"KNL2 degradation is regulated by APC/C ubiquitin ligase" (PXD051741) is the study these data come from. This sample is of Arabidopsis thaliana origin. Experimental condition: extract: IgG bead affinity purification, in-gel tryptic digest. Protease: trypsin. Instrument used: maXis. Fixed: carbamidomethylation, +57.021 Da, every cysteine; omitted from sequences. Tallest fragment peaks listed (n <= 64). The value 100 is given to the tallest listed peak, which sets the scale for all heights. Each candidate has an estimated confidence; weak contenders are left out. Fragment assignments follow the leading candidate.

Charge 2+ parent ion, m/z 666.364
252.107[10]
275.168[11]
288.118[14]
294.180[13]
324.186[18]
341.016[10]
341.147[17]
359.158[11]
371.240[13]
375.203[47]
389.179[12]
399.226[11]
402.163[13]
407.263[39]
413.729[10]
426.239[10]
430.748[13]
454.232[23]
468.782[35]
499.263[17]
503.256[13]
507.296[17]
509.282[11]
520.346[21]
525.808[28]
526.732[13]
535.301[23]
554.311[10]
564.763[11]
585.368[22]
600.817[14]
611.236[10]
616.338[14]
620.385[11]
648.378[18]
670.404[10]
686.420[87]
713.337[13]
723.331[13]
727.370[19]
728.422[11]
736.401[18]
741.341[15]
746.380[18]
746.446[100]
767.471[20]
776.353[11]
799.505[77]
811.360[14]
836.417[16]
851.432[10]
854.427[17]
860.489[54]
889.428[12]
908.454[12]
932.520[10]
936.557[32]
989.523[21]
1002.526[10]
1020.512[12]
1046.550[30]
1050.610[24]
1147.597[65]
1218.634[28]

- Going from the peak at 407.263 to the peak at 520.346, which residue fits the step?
  The gap comes to 113.083. The residue that fits is leucine or isoleucine (L/I), residue mass 113.084.

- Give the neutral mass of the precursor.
  From (m/z − 1.00728) × 2 we get 1330.713 Da.

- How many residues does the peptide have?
  Peptide length = 12 residues.

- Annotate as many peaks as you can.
  288.118 int. TGE
294.180 y2
341.147 int. ENP
359.158 int. ATGE
402.163 int. TGEN
407.263 y3
430.748 y7++
454.232 b5-H2O
520.346 y4
600.817 y11-H2O++
728.422 y6-H2O
746.446 y6
860.489 y7
908.454 b9-NH3
989.523 y8
1046.550 y9
1147.597 y10
1218.634 y11

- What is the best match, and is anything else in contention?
  1. IATGENPEILFK: secure